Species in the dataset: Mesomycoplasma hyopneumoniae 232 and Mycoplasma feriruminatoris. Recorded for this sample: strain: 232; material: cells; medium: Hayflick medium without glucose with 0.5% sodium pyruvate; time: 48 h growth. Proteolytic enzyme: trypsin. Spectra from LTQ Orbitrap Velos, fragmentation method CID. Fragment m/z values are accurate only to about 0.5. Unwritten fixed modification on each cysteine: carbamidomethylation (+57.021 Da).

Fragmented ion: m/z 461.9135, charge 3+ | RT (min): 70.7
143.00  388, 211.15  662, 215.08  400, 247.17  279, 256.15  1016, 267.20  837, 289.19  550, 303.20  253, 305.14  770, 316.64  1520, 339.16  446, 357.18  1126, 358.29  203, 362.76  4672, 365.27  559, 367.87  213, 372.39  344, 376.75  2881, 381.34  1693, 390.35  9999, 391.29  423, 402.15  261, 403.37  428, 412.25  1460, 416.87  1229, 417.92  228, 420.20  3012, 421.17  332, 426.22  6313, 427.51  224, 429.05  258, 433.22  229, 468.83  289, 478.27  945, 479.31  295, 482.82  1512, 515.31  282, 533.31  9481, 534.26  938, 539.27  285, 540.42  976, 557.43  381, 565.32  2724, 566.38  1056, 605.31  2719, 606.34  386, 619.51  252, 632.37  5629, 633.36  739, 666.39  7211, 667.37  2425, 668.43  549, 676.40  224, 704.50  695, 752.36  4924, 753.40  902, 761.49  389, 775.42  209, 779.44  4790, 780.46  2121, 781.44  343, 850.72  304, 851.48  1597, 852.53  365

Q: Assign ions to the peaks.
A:
305.14 y3 +GTK
420.20 y4 +D
533.31 y5 +L
267.20 y5++
632.37 y6 +V
316.64 y6++
779.44 y7 +F
390.35 y7++
256.15 b2 +VR
605.31 b5 +SDF
303.20 b5++
752.36 b6 +F
376.75 b6++
851.48 b7 +V
426.22 b7++
482.82 b8++ +L
540.42 b9++ +D
619.51 b11++ +GT
402.15 y4-H2O
515.31 y5-H2O
381.34 y7-H2O++
421.17 y4 isotope
534.26 y5 isotope
606.34 b5 isotope
633.36 y6 isotope
753.40 b6 isotope
780.46 y7 isotope
852.53 b7 isotope

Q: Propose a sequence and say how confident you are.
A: {"VRSDFFVLDGTK": 0.99}

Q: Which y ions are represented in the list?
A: y3, y4, y5, y6 and y7.

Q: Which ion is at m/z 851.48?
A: mz=851.48; ion=b7; description=the first 7 residues (VRSDFFV), charge 1+

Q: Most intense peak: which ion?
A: For m/z 390.35, the assignment is y7++: the last 7 residues (FVLDGTK), charge 2+.

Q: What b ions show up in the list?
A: b2, b5, b6, b7, b8, b9 and b11.